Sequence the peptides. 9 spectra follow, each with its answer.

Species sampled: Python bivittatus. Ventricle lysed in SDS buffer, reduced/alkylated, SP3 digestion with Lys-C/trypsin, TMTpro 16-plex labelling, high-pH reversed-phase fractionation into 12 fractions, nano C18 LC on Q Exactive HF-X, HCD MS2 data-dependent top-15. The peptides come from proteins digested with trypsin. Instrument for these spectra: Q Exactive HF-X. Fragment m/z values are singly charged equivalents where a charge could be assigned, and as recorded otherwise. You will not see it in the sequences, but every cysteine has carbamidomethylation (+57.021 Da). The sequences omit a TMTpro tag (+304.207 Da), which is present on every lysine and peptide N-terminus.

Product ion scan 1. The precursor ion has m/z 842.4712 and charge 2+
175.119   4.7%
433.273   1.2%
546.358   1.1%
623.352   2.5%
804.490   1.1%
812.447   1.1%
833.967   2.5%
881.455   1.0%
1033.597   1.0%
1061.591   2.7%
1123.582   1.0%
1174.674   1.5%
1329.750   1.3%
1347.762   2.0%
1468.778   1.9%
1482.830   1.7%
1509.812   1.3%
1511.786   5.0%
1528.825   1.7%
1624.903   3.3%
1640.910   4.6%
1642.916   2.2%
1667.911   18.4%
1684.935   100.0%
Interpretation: TRLEQEIATYR [very likely, 90%]
Explained peaks: 175.119 [y1] | 623.352 [y5] | 804.490 [b4] | 1033.597 [a6] | 1061.591 [b6] | 1174.674 [b7] | 1509.812 [b10]

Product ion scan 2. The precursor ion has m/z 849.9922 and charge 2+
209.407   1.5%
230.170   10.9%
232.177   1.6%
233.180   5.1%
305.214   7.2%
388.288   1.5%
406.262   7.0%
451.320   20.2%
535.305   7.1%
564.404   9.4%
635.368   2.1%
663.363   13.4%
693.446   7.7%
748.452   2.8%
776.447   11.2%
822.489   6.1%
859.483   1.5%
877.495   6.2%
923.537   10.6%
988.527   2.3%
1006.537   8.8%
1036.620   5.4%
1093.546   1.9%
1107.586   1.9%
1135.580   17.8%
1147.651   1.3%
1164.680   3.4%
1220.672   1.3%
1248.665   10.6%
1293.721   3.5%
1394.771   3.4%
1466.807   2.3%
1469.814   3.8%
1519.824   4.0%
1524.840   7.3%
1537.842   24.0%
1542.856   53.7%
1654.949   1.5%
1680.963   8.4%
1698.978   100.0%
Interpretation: TEQLTEEIK [near certain, 99%]
Explained peaks: 305.214 [cleaved tag] | 406.262 [b1] | 451.320 [y1] | 535.305 [b2] | 564.404 [y2] | 635.368 [a3] | 663.363 [b3] | 693.446 [y3] | 748.452 [a4] | 776.447 [b4] | 822.489 [y4] | 859.483 [b5-H2O] | 877.495 [b5] | 923.537 [y5] | 988.527 [b6-H2O] | 1006.537 [b6] | 1036.620 [y6] | 1107.586 [a7] | 1135.580 [b7] | 1147.651 [y7-NH3] | 1164.680 [y7] | 1220.672 [a8] | 1248.665 [b8] | 1293.721 [y8] | 1698.978 [parent]

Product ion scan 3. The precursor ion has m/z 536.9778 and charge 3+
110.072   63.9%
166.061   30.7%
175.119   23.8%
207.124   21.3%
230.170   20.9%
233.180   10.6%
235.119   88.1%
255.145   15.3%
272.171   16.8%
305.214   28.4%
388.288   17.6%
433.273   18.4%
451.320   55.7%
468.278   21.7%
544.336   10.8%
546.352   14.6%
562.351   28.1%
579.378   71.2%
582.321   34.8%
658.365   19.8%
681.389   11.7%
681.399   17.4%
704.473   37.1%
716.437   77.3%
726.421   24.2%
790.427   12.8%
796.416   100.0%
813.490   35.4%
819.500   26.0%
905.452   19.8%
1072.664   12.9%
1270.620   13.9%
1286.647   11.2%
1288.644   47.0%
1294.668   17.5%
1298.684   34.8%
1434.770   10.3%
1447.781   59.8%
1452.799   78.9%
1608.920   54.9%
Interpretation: QLEDDKPR [near certain, 99%]
Explained peaks: 175.119 [y1] | 255.145 [y2-NH3] | 272.171 [y2] | 305.214 [cleaved tag] | 433.273 [b1] | 546.352 [b2] | 704.473 [y3] | 790.427 [b4] | 819.500 [y4] | 905.452 [b5] | 1608.920 [parent]

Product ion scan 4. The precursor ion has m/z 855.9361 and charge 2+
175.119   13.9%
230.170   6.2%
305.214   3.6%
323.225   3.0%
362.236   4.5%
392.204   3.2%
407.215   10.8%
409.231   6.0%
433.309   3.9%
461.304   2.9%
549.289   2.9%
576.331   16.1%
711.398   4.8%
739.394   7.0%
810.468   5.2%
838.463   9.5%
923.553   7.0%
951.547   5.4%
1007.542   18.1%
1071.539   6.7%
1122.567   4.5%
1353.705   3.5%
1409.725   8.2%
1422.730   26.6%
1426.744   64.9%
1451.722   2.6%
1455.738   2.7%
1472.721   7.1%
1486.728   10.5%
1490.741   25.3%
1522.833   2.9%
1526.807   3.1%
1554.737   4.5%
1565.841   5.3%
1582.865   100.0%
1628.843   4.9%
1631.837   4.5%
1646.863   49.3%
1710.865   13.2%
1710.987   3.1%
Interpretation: GVDYVIM[Oxidation]GM[Oxidation]PHR [very likely, 90%]
Explained peaks: 175.119 [y1] | 305.214 [cleaved tag] | 362.236 [b1] | 392.204 [y3-NH3] | 409.231 [y3] | 433.309 [a2] | 461.304 [b2] | 549.289 [y5-CH4SO] | 576.331 [b3] | 711.398 [a4] | 739.394 [b4] | 810.468 [a5] | 838.463 [b5] | 923.553 [a6] | 951.547 [b6] | 1071.539 [y9-CH4SO] | 1710.865 [parent]

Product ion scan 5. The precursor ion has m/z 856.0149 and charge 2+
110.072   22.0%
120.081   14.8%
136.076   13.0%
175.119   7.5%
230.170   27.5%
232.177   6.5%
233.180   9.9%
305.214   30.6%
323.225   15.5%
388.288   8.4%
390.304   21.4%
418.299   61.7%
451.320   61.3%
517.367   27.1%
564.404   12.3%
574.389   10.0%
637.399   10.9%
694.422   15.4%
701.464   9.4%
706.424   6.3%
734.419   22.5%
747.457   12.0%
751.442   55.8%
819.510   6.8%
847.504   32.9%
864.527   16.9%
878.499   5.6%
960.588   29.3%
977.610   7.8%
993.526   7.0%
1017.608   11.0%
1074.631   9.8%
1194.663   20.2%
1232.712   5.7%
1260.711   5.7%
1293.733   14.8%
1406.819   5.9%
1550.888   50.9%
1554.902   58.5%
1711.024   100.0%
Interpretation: LVGCLIGGWK [near certain, 99%]
Explained peaks: 305.214 [cleaved tag] | 390.304 [a1] | 418.299 [b1] | 451.320 [y1] | 517.367 [b2] | 574.389 [b3] | 637.399 [y2] | 694.422 [y3] | 706.424 [a4] | 734.419 [b4] | 751.442 [y4] | 819.510 [a5] | 847.504 [b5] | 864.527 [y5] | 960.588 [b6] | 977.610 [y6] | 1017.608 [b7] | 1074.631 [b8] | 1194.663 [y8] | 1232.712 [a9] | 1260.711 [b9] | 1293.733 [y9] | 1711.024 [parent]

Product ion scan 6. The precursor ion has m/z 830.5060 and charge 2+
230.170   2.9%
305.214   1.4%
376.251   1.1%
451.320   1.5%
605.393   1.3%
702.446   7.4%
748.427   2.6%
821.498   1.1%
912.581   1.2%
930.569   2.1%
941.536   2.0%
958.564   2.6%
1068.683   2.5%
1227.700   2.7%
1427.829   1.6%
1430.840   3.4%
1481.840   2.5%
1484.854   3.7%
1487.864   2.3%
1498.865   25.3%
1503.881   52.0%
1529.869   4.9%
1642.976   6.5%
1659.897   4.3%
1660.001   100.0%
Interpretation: ASERPLPPGK [very likely, 90%]
Explained peaks: 305.214 [cleaved tag] | 376.251 [b1] | 451.320 [y1] | 605.393 [y3] | 702.446 [y4] | 748.427 [b4] | 821.498 [parent-H2O++] | 912.581 [y6] | 930.569 [a6] | 941.536 [b6-NH3] | 958.564 [b6] | 1068.683 [y7] | 1660.001 [parent]

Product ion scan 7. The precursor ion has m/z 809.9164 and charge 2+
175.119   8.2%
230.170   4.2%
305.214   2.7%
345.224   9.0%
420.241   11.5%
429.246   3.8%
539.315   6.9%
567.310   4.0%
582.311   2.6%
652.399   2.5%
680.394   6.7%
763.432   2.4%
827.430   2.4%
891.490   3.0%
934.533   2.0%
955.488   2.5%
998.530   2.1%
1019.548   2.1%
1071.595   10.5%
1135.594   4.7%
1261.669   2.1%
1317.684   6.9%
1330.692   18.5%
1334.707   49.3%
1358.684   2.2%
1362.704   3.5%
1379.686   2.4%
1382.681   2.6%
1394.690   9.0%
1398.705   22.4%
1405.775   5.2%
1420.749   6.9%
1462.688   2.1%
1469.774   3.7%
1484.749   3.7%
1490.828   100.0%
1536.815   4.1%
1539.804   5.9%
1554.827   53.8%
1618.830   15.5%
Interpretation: DFLM[Oxidation]QQTM[Oxidation]LR [very likely, 90%]
Explained peaks: 175.119 [y1] | 305.214 [cleaved tag] | 420.241 [b1] | 539.315 [a2] | 567.310 [b2] | 652.399 [a3] | 680.394 [b3] | 763.432 [b4-CH4SO] | 827.430 [b4] | 891.490 [b5-CH4SO] | 955.488 [b5] | 1019.548 [b6-CH4SO] | 1135.594 [y9-CH4SO] | 1618.830 [parent]

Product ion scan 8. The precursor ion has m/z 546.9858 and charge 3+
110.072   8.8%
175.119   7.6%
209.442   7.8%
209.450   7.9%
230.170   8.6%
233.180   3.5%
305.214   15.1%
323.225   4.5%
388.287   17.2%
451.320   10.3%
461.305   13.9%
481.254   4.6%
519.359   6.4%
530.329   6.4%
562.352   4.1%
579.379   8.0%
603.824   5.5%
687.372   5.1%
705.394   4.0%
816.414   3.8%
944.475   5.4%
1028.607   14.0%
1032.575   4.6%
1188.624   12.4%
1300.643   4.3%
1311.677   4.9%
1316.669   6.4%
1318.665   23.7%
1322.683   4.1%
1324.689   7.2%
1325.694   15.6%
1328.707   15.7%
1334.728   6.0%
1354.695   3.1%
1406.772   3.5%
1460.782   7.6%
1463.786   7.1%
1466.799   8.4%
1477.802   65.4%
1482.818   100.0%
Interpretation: NREEQVQK [very likely, 90%]
Explained peaks: 305.214 [cleaved tag] | 451.320 [y1] | 481.254 [b5++] | 562.352 [y2-NH3] | 579.379 [y2] | 687.372 [b3-NH3] | 816.414 [b4-NH3] | 944.475 [b5-NH3] | 1188.624 [b7]

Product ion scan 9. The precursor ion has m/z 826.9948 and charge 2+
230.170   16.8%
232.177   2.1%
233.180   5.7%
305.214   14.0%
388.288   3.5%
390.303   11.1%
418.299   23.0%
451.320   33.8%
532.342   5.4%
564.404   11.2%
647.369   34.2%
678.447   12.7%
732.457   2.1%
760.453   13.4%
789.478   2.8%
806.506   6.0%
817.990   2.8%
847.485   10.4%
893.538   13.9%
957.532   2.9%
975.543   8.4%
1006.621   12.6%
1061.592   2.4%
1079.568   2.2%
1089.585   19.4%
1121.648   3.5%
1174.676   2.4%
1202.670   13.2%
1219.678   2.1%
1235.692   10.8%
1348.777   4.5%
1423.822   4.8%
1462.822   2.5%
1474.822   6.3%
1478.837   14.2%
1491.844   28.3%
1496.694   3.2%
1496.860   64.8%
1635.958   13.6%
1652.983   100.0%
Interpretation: INDLSQNIK [near certain, 99%]
Explained peaks: 305.214 [cleaved tag] | 390.303 [a1] | 418.299 [b1] | 451.320 [y1] | 532.342 [b2] | 564.404 [y2] | 647.369 [b3] | 678.447 [y3] | 732.457 [a4] | 760.453 [b4] | 789.478 [y4-NH3] | 806.506 [y4] | 817.990 [parent-H2O++] | 847.485 [b5] | 893.538 [y5] | 957.532 [b6-H2O] | 975.543 [b6] | 1006.621 [y6] | 1061.592 [a7] | 1089.585 [b7] | 1121.648 [y7] | 1174.676 [a8] | 1202.670 [b8] | 1235.692 [y8] | 1652.983 [parent]